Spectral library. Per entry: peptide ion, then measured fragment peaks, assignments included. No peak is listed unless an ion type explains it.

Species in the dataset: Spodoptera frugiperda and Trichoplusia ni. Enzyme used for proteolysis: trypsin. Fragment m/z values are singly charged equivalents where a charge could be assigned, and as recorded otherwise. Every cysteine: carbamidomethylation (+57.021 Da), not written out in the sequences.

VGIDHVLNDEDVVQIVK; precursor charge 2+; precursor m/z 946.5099
129.103 (20) [a2] 147.113 (28) [y1] 246.182 (26) [y2] 487.327 (20) [y4] 494.272 (23) [a5]
522.267 (38) [b5] 604.287 (31) [b11^2] 621.338 (100) [b6] 734.416 (38) [b7] 1207.577 (76) [b11]
1271.694 (31) [y11] 1306.621 (84) [b12]
Estimated confidence: almost certain, 99%

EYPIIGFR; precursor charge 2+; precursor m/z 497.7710
120.081 (17) [imm(F)] 136.076 (8) [imm(Y)] 158.092 (1) [y1-NH3] 175.119 (10) [y1] 183.149 (26) [int(PI-CO)]
211.145 (13) [int(PI)] 265.118 (36) [a2] 305.163 (2) [y2-NH3] 322.188 (3) [y2] 324.227 (1) [int(PII)]
362.183 (2) [y3-NH3] 372.152 (3) [b3-H2O] 379.209 (20) [y3] 492.293 (62) [y4] 605.377 (19) [y5]
702.429 (100) [y6]
Estimated confidence: almost certain, 99%

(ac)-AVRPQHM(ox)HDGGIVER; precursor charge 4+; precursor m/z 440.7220
175.119 (31) [y1] 202.118 (7) [y3^2] 229.119 (4) [int(VE)] 287.133 (4) [y2-NH3] 304.162 (48) [y2]
366.203 (3) [b6^2] 367.136 (3) [int(HDGG)] 369.228 (11) [b3] 386.204 (3) [y3-NH3] 403.231 (100) [y3]
483.243 (3) [y9-CH4SO^2] 508.248 (3) [b8^2] 515.246 (3) [y9^2] 516.319 (8) [y4] 573.336 (11) [y5]
630.357 (26) [y6] 703.402 (6) [a6] 731.393 (17) [b6] 745.387 (20) [y7] 814.431 (10) [b7-CH4SO]
878.433 (3) [b7] 882.439 (14) [y8] 1066.514 (17) [b9-CH4SO] 1123.539 (16) [b10-CH4SO] 1130.518 (16) [b9]
1180.561 (58) [b11-CH4SO] 1226.546 (7) [b11-H2O] 1244.558 (62) [b11] 1582.818 (45) [y14-CH4SO] 1646.832 (17) [y14]
Estimated confidence: almost certain, 99%

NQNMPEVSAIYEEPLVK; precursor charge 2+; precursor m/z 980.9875
147.113 (2) [y1] 211.145 (4) [int(PL)] 218.096 (2) [int(NM-CO)] 225.099 (3) [b2-H2O] 226.083 (17) [b2-NH3]
227.104 (8) [int(PE)] 243.109 (57) [b2] 246.091 (2) [int(NM)] 246.181 (5) [y2] 293.114 (3) [int(YE)]
310.213 (4) [int(PLV)] 326.172 (10) [int(PEV)] 339.142 (3) [b3-H2O] 340.126 (15) [b3-NH3] 357.152 (60) [b3]
413.203 (4) [int(PEVS)] 422.157 (3) [int(YEE)] 456.318 (37) [y4] 460.196 (2) [a4] 471.167 (5) [b4-NH3]
484.241 (10) [int(PEVSA)] 488.192 (15) [b4] 567.353 (6) [y5-H2O] 585.363 (10) [y5] 597.328 (9) [int(PEVSAI)]
714.404 (9) [y6] 877.469 (23) [y7] 990.552 (11) [y8] 1061.589 (10) [y9] 1148.622 (29) [y10]
1247.693 (12) [y11] 1376.744 (3) [y12] 1455.772 (5) [y13-H2O] 1473.785 (100) [y13] 1604.816 (4) [y14]
1605.832 (6) [y14+i]
Estimated confidence: almost certain, 99%

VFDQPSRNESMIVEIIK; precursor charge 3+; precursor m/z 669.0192
120.081 (36) [imm(F)] 129.102 (3) [y1-H2O] 130.086 (5) [y1-NH3] 147.113 (13) [y1] 219.149 (53) [a2]
229.117 (3) [int(VE)] 244.094 (3) [int(DQ)] 247.144 (22) [b2] 260.198 (14) [y2] 263.103 (3) [int(FD)]
342.203 (6) [int(IVE)] 362.172 (8) [b3] 373.284 (6) [y3] 391.165 (3) [int(FDQ)] 502.325 (7) [y4]
601.395 (7) [y5] 714.479 (5) [y6] 1160.530 (3) [b10] 1386.646 (23) [b12-H2O] 1515.825 (81) [y13]
1643.874 (27) [y14] 1741.889 (12) [y15-NH3] 1758.909 (100) [y15] 1905.979 (52) [y16]
Estimated confidence: almost certain, 99%

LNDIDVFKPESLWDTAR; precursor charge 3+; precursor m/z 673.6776
120.080 (6) [imm(F)] 159.093 (2) [imm(W)] 175.119 (3) [y1] 183.113 (4) [int(SL-H2O)] 201.123 (3) [int(SL)]
211.109 (4) [b2-NH3] 228.134 (10) [b2] 229.119 (3) [int(DI)] 230.078 (3) [int(ND)] 276.171 (11) [int(FK)]
343.162 (13) [b3] 344.148 (4) [int(DID)] 347.204 (5) [y3] 601.811 (3) [y10^2] 648.310 (10) [y5]
782.395 (6) [y13^2] 848.422 (5) [y7] 1074.524 (100) [y9] 1202.618 (4) [y10]
Estimated confidence: almost certain, 99%